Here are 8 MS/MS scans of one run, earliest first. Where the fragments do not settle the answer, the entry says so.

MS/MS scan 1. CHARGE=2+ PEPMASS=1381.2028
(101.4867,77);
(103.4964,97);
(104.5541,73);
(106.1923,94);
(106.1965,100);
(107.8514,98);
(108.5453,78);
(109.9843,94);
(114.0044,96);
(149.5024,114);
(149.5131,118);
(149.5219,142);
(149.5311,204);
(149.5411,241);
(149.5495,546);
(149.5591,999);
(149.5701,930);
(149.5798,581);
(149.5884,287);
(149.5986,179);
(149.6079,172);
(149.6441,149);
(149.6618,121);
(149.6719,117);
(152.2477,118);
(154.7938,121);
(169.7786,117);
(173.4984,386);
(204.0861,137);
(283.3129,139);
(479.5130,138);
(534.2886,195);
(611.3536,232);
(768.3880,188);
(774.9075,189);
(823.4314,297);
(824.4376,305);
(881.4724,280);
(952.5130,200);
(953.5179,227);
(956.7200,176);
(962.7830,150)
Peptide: (tmtpro)-GGDYALAPGSQTSDLSLPDC(cam)K(tmtpro) isolated at M+1 (likely)
Assigned peaks: b(3) = 534.2886; y(2) = 611.3536; b(5) = 768.3880; y(4) = 823.4314; y(4)+i = 824.4376; b(6) = 881.4724; b(7) = 952.5130; b(7)+i = 953.5179

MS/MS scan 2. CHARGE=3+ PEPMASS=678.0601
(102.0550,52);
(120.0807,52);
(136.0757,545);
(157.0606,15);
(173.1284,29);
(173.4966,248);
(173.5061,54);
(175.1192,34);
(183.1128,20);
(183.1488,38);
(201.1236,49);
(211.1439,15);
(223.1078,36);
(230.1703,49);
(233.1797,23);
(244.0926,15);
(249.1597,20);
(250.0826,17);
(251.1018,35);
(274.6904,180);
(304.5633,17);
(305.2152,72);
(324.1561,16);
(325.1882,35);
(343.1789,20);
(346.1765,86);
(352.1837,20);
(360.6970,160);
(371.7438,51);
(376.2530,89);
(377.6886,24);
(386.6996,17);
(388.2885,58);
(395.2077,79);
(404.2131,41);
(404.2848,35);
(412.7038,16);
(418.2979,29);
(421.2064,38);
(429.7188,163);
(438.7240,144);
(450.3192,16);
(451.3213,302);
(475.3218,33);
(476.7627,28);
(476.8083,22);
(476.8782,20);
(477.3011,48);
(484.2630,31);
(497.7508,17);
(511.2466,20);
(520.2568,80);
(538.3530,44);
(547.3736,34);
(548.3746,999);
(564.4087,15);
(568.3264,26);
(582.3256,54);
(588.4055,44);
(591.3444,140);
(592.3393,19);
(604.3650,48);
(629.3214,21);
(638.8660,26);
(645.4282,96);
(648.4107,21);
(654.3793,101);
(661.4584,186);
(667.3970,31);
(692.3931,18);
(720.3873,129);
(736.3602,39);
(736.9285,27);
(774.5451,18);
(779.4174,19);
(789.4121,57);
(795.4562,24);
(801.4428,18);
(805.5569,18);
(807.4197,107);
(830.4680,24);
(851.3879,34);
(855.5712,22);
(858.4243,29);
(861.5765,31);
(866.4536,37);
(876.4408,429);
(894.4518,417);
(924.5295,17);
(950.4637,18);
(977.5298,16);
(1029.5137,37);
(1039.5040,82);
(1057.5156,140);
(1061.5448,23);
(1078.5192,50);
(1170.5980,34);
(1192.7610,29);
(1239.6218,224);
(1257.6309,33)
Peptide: (tmtpro)-ATNESSYLSILPK(tmtpro) isolated at M+1 (near certain)
Molecular formula: C79[13C]14H153N17[15N]4O28
Assigned peaks: imm E = 102.0550; imm Y = 136.0757; LS-CO internal = 173.1284; LS-H2O internal = 183.1128; LP-CO internal = 183.1488; LS internal = 201.1236; LP internal = 211.1439; SY-CO internal = 223.1078; NE internal = 244.0926; SY internal = 251.1018; y(2)(2+) = 274.6904; intact tag = 305.2152; b(1) = 376.2530; y(1) = 451.3213; b(2) = 477.3011; y(2) = 548.3746; b(3) = 591.3444; y(8)-NH3(2+) = 604.3650; y(3) = 661.4584; a(4) = 692.3931; b(4) = 720.3873; y(4) = 774.5451; b(5)-H2O = 789.4121; b(5) = 807.4197; y(5) = 861.5765; a(6) = 866.4536; b(6)-H2O = 876.4408; b(6) = 894.4518; a(7) = 1029.5137; b(7)-H2O = 1039.5040; b(7) = 1057.5156; b(8) = 1170.5980; b(9)-H2O = 1239.6218; b(9) = 1257.6309

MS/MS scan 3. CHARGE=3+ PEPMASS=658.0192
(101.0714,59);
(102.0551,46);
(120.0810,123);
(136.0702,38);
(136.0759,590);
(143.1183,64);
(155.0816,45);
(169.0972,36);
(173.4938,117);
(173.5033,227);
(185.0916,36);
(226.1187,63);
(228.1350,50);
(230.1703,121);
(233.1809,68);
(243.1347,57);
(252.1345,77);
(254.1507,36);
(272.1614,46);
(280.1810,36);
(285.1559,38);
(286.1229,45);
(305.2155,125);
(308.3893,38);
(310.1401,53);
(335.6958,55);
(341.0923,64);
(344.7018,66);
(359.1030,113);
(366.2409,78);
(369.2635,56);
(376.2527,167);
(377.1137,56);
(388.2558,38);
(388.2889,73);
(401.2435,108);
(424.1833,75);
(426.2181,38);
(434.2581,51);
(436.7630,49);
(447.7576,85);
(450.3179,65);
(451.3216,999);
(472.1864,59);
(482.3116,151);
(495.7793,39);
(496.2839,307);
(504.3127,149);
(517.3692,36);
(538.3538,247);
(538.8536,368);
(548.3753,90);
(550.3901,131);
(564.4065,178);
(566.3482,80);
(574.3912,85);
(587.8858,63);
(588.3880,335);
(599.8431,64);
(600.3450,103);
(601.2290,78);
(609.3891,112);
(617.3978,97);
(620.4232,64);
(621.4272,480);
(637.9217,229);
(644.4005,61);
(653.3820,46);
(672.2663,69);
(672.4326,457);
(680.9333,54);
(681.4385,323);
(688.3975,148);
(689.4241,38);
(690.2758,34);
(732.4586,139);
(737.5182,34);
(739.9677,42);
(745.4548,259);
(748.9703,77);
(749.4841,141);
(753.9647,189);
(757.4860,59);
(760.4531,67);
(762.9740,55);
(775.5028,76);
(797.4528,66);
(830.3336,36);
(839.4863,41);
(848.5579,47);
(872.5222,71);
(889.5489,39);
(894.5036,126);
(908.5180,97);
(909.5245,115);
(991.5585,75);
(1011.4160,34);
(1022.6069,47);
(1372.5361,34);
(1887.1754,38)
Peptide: ESC(cam)LEAYTGIVQGLK(tmtpro) (near certain)
Molecular formula: C80[13C]7H143N19[15N]2O28S
Assigned peaks: imm Q = 101.0714; a(1) = 102.0551; imm Y = 136.0759; TGI-H2O internal = 254.1507; TGI internal = 272.1614; VQG internal = 285.1559; intact tag = 305.2155; b(3)-H2O = 359.1030; b(3) = 377.1137; y(1) = 451.3216; b(4)-H2O = 472.1864; y(2) = 564.4065; b(5)-H2O = 601.2290; y(3) = 621.4272; b(6)-H2O = 672.2663; b(6) = 690.2758; y(4)-NH3 = 732.4586; y(4) = 749.4841; y(5) = 848.5579; b(9) = 1011.4160

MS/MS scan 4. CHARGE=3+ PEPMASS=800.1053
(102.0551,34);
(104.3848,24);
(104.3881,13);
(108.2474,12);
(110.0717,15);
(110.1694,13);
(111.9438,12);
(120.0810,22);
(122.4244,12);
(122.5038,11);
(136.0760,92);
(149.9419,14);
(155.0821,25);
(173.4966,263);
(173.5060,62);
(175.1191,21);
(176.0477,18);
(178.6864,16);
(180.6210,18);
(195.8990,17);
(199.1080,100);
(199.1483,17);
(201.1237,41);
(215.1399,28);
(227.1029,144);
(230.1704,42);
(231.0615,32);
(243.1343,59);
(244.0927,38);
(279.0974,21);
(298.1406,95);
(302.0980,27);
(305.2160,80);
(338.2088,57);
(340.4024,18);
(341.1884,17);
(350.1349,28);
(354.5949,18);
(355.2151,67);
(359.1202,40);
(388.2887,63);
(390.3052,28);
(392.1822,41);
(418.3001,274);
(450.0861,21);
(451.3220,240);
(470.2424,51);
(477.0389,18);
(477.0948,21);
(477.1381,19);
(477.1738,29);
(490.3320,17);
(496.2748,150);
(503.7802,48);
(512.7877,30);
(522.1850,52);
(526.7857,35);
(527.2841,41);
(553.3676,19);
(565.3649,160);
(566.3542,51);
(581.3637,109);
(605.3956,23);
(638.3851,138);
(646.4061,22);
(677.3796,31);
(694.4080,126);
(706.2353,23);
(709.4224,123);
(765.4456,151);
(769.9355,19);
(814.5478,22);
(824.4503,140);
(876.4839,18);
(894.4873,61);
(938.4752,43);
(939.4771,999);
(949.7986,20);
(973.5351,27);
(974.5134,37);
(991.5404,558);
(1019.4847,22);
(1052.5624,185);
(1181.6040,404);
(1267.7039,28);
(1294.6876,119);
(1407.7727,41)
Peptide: (tmtpro)-IYGADDIELLPEAQ(deam)NK(tmtpro) (likely); or (tmtpro)-IYGADDIELLPEAQN(deam)K(tmtpro) (long shot)
Positional isomers that this scan does not fully resolve.
Assigned peaks under the best match: imm E = 102.0551; imm Y = 136.0760; PE-CO internal = 199.1080; IE-CO internal = 215.1399; PE internal = 227.1029; DD internal = 231.0615; IE internal = 243.1343; Q(deam)N internal = 244.0927; PEA internal = 298.1406; ADD internal = 302.0980; intact tag = 305.2160; GADD internal = 359.1202; a(1) = 390.3052; b(1) = 418.3001; y(1) = 451.3220; y(6)(2+) = 496.2748; a(2) = 553.3676; y(2) = 565.3649; b(2) = 581.3637; b(3) = 638.3851; y(3)-NH3 = 677.3796; y(3) = 694.4080; b(4) = 709.4224; y(4) = 765.4456; b(5) = 824.4503; y(5)-H2O = 876.4839; y(5) = 894.4873; b(6) = 939.4771; y(6)-H2O = 973.5351; y(6)-NH3 = 974.5134; y(6) = 991.5404; b(7) = 1052.5624; b(8) = 1181.6040; b(9) = 1294.6876; b(10) = 1407.7727

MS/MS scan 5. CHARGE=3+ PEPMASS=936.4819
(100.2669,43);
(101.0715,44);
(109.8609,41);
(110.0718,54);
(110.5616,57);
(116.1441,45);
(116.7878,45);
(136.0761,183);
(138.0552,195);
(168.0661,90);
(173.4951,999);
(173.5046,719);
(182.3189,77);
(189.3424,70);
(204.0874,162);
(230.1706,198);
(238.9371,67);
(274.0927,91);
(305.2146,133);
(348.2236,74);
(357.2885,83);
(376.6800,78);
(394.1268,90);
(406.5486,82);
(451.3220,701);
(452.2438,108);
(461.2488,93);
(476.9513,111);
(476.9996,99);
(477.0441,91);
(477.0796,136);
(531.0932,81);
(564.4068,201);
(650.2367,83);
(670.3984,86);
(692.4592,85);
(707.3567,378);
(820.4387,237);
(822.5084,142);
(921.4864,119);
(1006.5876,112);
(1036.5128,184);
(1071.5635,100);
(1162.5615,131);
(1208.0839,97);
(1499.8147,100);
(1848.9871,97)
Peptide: (tmtpro)-SAEDLTDGSYDDILNAEQLK(tmtpro) isolated at M+2 (very likely)
Molecular formula: C108[13C]14H195N25[15N]4O45
Assigned peaks: imm Q = 101.0715; imm Y = 136.0761; intact tag = 305.2146; YDD internal = 394.1268; y(1) = 451.3220; y(2) = 564.4068; y(3) = 692.4592; b(4) = 707.3567; b(5) = 820.4387; b(6) = 921.4864; y(6) = 1006.5876; b(7) = 1036.5128; b(9)-H2O = 1162.5615

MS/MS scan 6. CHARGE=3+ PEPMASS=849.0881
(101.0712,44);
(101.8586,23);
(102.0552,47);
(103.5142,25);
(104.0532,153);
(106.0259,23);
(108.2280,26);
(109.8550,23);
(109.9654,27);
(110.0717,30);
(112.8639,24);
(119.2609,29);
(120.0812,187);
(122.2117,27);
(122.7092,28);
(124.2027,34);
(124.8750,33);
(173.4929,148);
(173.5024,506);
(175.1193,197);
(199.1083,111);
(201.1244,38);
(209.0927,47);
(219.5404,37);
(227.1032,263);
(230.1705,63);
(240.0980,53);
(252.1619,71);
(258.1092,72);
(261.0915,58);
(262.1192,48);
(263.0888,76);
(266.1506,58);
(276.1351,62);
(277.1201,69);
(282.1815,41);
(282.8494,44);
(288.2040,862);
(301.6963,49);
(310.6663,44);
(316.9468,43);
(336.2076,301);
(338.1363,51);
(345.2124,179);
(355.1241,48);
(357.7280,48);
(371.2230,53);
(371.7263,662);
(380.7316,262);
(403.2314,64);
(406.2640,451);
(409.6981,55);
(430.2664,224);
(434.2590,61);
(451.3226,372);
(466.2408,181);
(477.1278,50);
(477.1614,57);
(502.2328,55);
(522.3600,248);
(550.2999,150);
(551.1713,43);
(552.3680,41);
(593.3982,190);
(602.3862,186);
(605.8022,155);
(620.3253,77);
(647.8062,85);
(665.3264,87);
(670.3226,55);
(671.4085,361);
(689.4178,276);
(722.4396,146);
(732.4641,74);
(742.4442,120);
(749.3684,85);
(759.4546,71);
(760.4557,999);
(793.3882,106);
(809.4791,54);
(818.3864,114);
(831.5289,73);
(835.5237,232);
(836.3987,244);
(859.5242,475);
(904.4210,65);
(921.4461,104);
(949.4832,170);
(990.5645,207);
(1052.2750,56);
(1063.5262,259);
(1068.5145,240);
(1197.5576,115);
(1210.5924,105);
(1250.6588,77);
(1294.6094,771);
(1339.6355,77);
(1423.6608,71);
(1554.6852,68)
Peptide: (tmtpro)-TPVSAVMMEPEFQQDFDIR isolated at M+1 (near certain)
Molecular formula: C106[13C]7H175N25[15N]2O35S2
Assigned peaks: imm Q = 101.0712; imm E = 102.0552; imm M = 104.0532; imm F = 120.0812; y(1) = 175.1193; EP-CO internal = 199.1083; EP-H2O internal = 209.0927; EP internal = 227.1032; ME internal = 261.0915; MM internal = 263.0888; FQ internal = 276.1351; EF internal = 277.1201; y(2) = 288.2040; y(3) = 403.2314; b(1) = 406.2640; PEFQ internal = 502.2328; y(4) = 550.2999; b(3) = 602.3862; y(10)(2+) = 647.8062; y(5) = 665.3264; b(4)-H2O = 671.4085; b(4) = 689.4178; a(5) = 732.4641; b(5)-H2O = 742.4442; b(5) = 760.4557; y(6) = 793.3882; a(6) = 831.5289; b(6) = 859.5242; y(7)-NH3 = 904.4210; y(7) = 921.4461; b(7) = 990.5645; y(8) = 1068.5145; y(9) = 1197.5576; b(9) = 1250.6588; y(10) = 1294.6094; y(11) = 1423.6608; y(12) = 1554.6852

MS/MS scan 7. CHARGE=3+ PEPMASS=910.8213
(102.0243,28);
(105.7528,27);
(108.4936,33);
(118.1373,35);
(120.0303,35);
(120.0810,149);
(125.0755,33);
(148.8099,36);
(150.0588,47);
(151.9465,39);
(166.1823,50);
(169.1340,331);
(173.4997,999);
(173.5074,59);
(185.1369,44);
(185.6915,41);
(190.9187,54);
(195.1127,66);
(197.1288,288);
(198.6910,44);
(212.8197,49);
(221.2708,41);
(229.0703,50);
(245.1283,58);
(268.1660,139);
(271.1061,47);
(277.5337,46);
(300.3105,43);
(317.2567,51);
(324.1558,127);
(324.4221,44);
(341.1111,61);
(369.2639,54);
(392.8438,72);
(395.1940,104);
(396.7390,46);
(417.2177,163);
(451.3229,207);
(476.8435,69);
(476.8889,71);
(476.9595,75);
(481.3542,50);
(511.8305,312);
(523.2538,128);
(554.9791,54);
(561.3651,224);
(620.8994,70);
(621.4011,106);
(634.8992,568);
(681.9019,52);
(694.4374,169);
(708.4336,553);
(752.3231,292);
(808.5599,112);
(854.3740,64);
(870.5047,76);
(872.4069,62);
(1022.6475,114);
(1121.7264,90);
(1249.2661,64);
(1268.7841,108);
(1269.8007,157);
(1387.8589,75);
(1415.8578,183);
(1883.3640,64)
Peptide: (tmtpro)-K(tmtpro)AVDVFFPPEAQNDFPVAM (very likely)
Molecular formula: C115[13C]14H194N24[15N]4O34S
Assigned peaks: imm F = 120.0810; y(1) = 150.0588; PVA internal = 268.1660; PPE internal = 324.1558; b(1)(2+) = 369.2639; PPEA internal = 395.1940; y(4) = 417.2177; b(4)(2+) = 511.8305; PPEAQ internal = 523.2538; b(5)(2+) = 561.3651; b(6)(2+) = 634.8992; b(7)(2+) = 708.4336; b(2) = 808.5599; b(4) = 1022.6475; b(5) = 1121.7264; b(6) = 1268.7841; a(7) = 1387.8589; b(7) = 1415.8578

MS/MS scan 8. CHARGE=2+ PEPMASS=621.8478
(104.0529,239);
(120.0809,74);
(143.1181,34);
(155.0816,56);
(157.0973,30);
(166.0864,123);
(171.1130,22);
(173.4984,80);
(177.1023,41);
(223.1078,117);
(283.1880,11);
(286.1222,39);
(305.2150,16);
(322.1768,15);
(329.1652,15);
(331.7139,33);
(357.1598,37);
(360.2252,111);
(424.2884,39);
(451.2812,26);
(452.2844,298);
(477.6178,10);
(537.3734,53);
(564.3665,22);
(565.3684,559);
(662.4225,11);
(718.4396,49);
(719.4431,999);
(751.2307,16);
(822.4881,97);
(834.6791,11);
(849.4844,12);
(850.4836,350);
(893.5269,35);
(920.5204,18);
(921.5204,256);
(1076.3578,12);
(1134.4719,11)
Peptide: (tmtpro)-FLPGMAVGF (near certain)
Molecular formula: C54[13C]7H92N10[15N]2O13S
Assigned peaks: imm M = 104.0529; imm F = 120.0809; AV-CO internal = 143.1181; PG internal = 155.0816; VG internal = 157.0973; y(1) = 166.0864; AV internal = 171.1130; y(2) = 223.1078; PGM internal = 286.1222; intact tag = 305.2150; y(3) = 322.1768; PGMA internal = 357.1598; a(1) = 424.2884; b(1) = 452.2844; a(2) = 537.3734; b(2) = 565.3684; b(3) = 662.4225; b(4) = 719.4431; a(5) = 822.4881; b(5) = 850.4836; a(6) = 893.5269; b(6) = 921.5204

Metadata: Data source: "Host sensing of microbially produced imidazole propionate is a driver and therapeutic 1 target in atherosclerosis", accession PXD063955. Biological source: Mus musculus. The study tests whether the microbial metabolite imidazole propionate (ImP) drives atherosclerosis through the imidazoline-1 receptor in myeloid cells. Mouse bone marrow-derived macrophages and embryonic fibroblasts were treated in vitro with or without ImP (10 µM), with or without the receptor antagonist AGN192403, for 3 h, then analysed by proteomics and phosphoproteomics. The proteins were cleaved with trypsin. Tandem mass spectra were obtained on Orbitrap Fusion by means of HCD fragmentation.